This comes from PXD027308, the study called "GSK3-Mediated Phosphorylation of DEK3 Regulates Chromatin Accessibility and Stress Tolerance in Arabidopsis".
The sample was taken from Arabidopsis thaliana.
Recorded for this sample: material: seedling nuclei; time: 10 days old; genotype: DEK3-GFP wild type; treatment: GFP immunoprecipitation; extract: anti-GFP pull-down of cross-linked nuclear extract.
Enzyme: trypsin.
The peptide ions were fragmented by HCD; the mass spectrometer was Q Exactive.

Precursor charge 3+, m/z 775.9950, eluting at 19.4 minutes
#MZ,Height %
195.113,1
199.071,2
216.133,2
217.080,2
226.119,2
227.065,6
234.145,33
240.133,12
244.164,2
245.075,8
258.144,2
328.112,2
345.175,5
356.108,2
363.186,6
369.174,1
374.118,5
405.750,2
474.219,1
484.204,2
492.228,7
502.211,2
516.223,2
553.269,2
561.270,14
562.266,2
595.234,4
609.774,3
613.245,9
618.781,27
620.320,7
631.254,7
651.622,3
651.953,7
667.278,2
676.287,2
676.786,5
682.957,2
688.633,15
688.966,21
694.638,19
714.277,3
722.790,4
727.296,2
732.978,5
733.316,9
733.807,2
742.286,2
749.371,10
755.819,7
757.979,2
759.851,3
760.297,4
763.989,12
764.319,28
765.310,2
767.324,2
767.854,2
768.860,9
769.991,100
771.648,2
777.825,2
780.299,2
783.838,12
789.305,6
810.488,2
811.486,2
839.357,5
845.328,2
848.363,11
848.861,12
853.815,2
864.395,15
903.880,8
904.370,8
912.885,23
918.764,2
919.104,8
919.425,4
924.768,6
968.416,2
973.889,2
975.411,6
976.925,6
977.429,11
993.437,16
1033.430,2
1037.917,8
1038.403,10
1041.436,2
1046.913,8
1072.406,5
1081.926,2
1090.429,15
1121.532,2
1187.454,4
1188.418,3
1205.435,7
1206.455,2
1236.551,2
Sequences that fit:
1. EDEKEETNDDKEDEKEESK (prob. 99%)
Modified residues: none; Precursor error: +0.7 ppm; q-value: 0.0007; Stretches of unproven order: S18-K19
Identified fragments:
234.15: y2 +SK
363.19: y3 +E
492.23: y4 +E
620.32: y5 +K
749.37: y6 +E
864.40: y7 +D
993.44: y8 +E
1121.53: y9 +K
561.27: y9 2+
1236.55: y10 +D
618.78: y10 2+
676.29: y11 2+ +D
733.32: y12 2+ +N
783.84: y13 2+ +T
848.36: y14 2+ +E
912.89: y15 2+ +E
976.93: y16 2+ +K
651.62: y16 3+
1041.44: y17 2+ +E
694.64: y17 3+
732.98: y18 3+ +D
245.08: b2 +ED
374.12: b3 +E
502.21: b4 +K
631.25: b5 +E
760.30: b6 +E
1090.43: b9 +TND
1205.44: b10 +D
667.28: b11 2+ +K
789.31: b13 2+ +ED
853.82: b14 2+ +E
1046.91: b17 2+ +KEE
216.13: y2-H2O
345.18: y3-H2O
474.22: y4-H2O
975.41: y8-H2O
609.77: y10-H2O 2+
839.36: y14-H2O 2+
903.88: y15-H2O 2+
904.37: y15-NH3 2+
968.42: y16-NH3 2+
227.07: b2-H2O
356.11: b3-H2O
484.20: b4-H2O
613.25: b5-H2O
742.29: b6-H2O
1072.41: b9-H2O
1188.42: b10-NH3
722.79: b12-H2O 2+
780.30: b13-H2O 2+
845.33: b14-NH3 2+
973.89: b16-NH3 2+
1037.92: b17-H2O 2+
1038.40: b17-NH3 2+
1081.93: b18-NH3 2+
217.08: a2
769.99: precursor-H2O 3+
240.13: internal-EK-H2O
258.14: internal-EK
848.86: y14 2+ isotope
977.43: y16 2+ isotope